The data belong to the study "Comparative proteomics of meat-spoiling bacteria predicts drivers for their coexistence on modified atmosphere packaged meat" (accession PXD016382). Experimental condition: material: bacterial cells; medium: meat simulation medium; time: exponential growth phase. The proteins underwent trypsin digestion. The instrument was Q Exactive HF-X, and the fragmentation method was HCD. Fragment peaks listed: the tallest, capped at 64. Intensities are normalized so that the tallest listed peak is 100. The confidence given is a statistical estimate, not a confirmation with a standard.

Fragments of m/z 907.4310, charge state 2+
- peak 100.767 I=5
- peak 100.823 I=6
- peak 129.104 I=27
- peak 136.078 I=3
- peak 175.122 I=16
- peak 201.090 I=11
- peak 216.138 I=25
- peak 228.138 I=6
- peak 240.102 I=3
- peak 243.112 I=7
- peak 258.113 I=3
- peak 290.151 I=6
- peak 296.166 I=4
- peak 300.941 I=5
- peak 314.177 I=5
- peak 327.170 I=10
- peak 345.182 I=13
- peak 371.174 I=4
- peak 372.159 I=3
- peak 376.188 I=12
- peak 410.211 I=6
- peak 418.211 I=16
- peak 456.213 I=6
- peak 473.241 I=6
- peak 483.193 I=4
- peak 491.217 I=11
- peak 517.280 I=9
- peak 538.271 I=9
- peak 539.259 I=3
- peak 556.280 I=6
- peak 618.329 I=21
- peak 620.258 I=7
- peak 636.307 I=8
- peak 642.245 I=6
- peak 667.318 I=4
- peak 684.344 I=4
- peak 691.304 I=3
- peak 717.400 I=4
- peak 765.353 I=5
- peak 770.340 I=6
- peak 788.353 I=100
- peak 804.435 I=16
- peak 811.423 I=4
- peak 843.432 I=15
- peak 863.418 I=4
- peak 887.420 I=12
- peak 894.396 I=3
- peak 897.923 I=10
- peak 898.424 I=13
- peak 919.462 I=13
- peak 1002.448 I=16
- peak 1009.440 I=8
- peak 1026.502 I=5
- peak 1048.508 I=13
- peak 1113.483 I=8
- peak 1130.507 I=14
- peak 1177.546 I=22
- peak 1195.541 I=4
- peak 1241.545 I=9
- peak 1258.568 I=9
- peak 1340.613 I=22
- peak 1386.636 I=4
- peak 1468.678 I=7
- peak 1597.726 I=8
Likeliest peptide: EALNQQQDVPAEDGGDK
Estimated confidence: secure, 99%
Could also be: nothing close
Modified residues: none | Molecular formula: C73H116N22O32 | Precursor mass error: +19.2 ppm | Explained intensity: 53% | Backbone bonds with an ion: 12 of 16 | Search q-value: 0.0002 | From protein: Replication initiation control protein YabA (dnaH, A0A1D2L6U8) | Residues: 50-66 | Taxon: Brochothrix thermosphacta | Order taken from the database: E1-A2, G14-K17
Assigned peaks: 129.10 y1-H2O, 201.09 b2, 228.14 internal LN, 243.11 internal NQ, 296.17 b3-H2O, 314.18 b3, 371.17 internal NQQ, 372.16 internal QQD, 376.19 y4, 410.21 b4-H2O, 491.22 y5, 538.27 b5-H2O, 539.26 b5-NH3, 556.28 b5, 620.26 y6, 667.32 b6-NH3, 684.34 b6, 691.30 y7, 770.34 y8-H2O, 788.35 y8, 887.42 y9, 898.42 precursor-H2O++, 1002.45 y10, 1026.50 b9, 1113.48 y11-NH3, 1130.51 y11, 1177.55 b11-NH3, 1241.55 y12-NH3, 1258.57 y12, 1386.64 y13
Probable co-eluting peptide: SKEQYEEDSVTVQDR (2+), giving 175.12 y1, 216.14 b2, 290.15 y2, 345.18 b3, 418.21 y3, 473.24 b4, 517.28 y4, 618.33 y5, 636.31 b5, 717.40 y6, 765.35 b6, 804.44 y7, 894.40 b7, 919.46 y8, 1048.51 y9, 1340.61 y11, 1468.68 y12, 1597.73 y13